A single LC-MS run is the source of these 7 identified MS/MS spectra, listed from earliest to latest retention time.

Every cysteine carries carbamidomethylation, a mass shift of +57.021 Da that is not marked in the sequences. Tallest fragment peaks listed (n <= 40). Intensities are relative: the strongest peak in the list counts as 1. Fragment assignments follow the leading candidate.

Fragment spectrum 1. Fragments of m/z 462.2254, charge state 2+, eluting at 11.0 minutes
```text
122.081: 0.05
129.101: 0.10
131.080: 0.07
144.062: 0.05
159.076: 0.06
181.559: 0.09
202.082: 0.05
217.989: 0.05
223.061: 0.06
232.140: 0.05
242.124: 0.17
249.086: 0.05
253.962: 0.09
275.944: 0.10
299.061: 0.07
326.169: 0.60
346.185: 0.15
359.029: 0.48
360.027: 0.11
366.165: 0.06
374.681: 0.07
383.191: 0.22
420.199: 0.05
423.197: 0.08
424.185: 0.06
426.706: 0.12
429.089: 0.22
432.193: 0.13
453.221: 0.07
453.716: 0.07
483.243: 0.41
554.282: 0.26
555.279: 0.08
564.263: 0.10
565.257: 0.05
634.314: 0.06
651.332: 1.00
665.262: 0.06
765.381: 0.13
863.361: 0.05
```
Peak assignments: 232.140 [y2], 346.185 [y3], 483.243 [y4], 242.124 [y4++], 554.282 [y5], 651.332 [y6], 326.169 [y6++], 765.381 [y7], 383.191 [y7++], 426.706 [y8++], 159.076 [b2], 374.681 [y7-NH3++], 423.197 [b5-H2O], 424.185 [b5-NH3], 366.165 [b8-H2O++], 131.080 [a2], 453.221 [prec-H2O++], 453.716 [prec-NH3++], 202.082 [SN internal], 420.199 [NPAH internal]
Proposed peptides:
#1 ASNPAHNGR: confident
Molecular formula: C36H58N16O13 | Cleavages seen: 7 of 8

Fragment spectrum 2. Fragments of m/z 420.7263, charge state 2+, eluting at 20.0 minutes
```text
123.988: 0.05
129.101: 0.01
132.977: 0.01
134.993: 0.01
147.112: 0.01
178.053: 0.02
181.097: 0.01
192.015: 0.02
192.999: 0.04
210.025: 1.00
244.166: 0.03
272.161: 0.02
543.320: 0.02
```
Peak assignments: 147.112 [y1], 244.166 [y2], 543.320 [y5], 272.161 [y5++], 129.101 [y1-H2O]
Proposed peptides:
#1 EPAPTTPK: probable
Molecular formula: C37H61N9O13 | Cleavages seen: 3 of 7

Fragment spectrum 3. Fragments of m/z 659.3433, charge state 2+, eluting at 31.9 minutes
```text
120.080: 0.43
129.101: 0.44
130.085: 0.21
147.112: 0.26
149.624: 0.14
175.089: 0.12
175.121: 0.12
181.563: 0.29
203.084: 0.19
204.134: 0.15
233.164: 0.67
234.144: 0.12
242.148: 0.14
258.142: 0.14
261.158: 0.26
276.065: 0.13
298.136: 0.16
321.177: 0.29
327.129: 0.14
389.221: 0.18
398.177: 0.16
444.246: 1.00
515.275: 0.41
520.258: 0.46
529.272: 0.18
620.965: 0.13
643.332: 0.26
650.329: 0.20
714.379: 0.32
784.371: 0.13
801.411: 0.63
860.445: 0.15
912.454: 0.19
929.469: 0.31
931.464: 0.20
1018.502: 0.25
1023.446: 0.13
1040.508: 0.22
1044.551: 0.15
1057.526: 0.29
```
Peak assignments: 147.112 [y1], 444.246 [y4], 515.275 [y5], 643.332 [y6], 714.379 [y7], 801.411 [y8], 929.469 [y9], 1057.526 [y10], 529.272 [y10++], 261.158 [b2], 389.221 [b3], 129.101 [y1-H2O], 130.085 [y1-NH3], 258.142 [y2-H2O], 784.371 [y8-NH3], 912.454 [y9-NH3], 1040.508 [y10-NH3], 520.258 [y10-H2O++], 233.164 [a2], 650.329 [prec-H2O++], 242.148 [LQ internal], 120.080 [imm(F)]
Proposed peptides:
#1 FLQQSAQAPAEK: confident
Molecular formula: C58H92N16O19 | Cleavages seen: 8 of 11

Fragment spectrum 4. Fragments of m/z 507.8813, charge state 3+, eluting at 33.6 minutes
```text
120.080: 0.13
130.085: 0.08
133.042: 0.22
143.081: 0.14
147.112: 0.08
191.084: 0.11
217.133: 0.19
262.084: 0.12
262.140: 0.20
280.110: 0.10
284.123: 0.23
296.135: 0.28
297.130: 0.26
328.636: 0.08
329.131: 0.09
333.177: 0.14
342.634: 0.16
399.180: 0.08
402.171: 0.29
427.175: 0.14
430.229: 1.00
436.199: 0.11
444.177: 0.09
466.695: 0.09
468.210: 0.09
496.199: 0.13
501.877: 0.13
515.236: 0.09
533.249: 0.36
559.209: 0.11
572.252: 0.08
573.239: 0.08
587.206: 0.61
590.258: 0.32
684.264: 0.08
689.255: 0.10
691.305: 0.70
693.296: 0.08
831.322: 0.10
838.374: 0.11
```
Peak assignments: 147.112 [y1], 262.140 [y2], 333.177 [y3], 430.229 [y4], 590.258 [y5], 691.305 [y6], 838.374 [y7], 468.210 [y8++], 296.135 [b3], 427.175 [b4], 587.206 [b5], 684.264 [b6], 342.634 [b6++], 831.322 [b7], 466.695 [b8++], 130.085 [y1-NH3], 572.252 [y5-H2O], 573.239 [y5-NH3], 399.180 [a4], 559.209 [a5], 501.877 [prec-H2O+++], 262.084 [TC internal], 284.123 [PAD internal], 120.080 [imm(F)], 133.042 [imm(C(cam))]
Proposed peptides:
#1 TGHMCPFTCPADK: confident
Molecular formula: C63H96N18O20S3 | Cleavages seen: 10 of 12

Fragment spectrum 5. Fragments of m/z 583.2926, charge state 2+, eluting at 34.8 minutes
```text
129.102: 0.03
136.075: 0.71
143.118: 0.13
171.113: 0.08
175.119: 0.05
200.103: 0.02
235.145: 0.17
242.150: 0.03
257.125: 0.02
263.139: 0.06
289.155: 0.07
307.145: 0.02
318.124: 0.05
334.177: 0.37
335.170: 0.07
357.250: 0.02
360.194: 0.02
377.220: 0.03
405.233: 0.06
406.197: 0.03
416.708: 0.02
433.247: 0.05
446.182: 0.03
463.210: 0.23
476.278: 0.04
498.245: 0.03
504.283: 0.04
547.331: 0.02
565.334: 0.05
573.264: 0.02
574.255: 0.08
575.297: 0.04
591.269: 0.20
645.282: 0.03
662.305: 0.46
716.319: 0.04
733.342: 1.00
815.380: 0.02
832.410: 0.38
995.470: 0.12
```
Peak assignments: 175.119 [y1], 463.210 [y4], 591.269 [y5], 662.305 [y6], 733.342 [y7], 832.410 [y8], 416.708 [y8++], 995.470 [y9], 498.245 [y9++], 171.113 [b2], 334.177 [b3], 433.247 [b4], 504.283 [b5], 318.124 [y2-NH3], 446.182 [y4-NH3], 645.282 [y6-NH3], 716.319 [y7-NH3], 815.380 [y8-NH3], 143.118 [a2], 200.103 [AQ internal], 235.145 [YV-CO internal], 242.150 [VAA internal], 257.125 [AQG internal], 263.139 [YV internal], 136.075 [imm(Y)]
Proposed peptides:
#1 GLYVAAQGACR: confident
Molecular formula: C49H80N16O15S | Cleavages seen: 7 of 10

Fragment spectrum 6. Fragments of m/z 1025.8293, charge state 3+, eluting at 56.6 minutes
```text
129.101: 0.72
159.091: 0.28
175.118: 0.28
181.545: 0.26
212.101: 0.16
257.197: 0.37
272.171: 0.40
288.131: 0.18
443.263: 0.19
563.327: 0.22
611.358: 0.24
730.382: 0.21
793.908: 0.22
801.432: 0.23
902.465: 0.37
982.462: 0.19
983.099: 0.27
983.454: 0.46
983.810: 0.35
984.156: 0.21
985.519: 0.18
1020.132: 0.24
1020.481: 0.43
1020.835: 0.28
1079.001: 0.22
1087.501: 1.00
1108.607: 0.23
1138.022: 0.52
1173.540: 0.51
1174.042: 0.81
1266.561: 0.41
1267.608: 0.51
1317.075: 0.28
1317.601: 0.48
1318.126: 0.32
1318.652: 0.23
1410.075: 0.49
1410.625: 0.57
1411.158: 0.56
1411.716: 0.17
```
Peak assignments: 175.118 [y1], 272.171 [y2], 563.327 [y10++], 793.908 [y14++], 1087.501 [y19++], 1138.022 [y20++], 1173.540 [y21++], 257.197 [b2], 129.101 [b2++], 443.263 [b4], 730.382 [b6], 801.432 [b7], 902.465 [b8], 611.358 [y5-NH3], 1108.607 [y10-NH3], 1079.001 [y19-NH3++], 212.101 [PN internal], 288.131 [TW internal], 159.091 [imm(W)], 1174.042 [y21++ iso1]
Proposed peptides:
#1 KKGETWATPNCSEATCEGNNVISLRPR: probable
Molecular formula: C127H207N41O44S2 | Cleavages seen: 9 of 26

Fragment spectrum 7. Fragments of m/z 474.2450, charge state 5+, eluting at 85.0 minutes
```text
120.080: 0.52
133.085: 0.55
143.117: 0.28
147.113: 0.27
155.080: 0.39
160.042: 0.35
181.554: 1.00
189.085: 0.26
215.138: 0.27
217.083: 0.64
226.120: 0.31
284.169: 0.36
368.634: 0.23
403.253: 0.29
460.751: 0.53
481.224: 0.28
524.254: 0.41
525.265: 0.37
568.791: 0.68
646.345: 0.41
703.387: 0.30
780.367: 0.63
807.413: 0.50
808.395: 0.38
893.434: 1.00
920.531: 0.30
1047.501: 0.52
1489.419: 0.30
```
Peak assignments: 147.113 [y1], 284.169 [y2], 807.413 [y7], 460.751 [y8++], 525.265 [y9++], 568.791 [y10++], 780.367 [b7], 893.434 [b8], 1047.501 [b10], 524.254 [b10++], 143.117 [a2], 155.080 [PG internal], 189.085 [SE-CO internal], 217.083 [SE internal], 226.120 [PGA internal]
Proposed peptides:
#1 AVEHLDDLPGALSELSDLHAHK: probable
Molecular formula: C103H163N29O35 | Cleavages seen: 9 of 21

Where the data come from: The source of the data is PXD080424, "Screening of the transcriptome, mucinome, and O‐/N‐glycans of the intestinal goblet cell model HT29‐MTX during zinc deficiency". Organism: Homo sapiens. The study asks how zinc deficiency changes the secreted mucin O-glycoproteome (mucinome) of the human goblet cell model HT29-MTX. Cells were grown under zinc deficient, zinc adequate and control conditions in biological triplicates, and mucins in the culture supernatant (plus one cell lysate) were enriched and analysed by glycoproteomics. enzyme=trypsin. Instrument: Orbitrap Eclipse (fragmentation by HCD).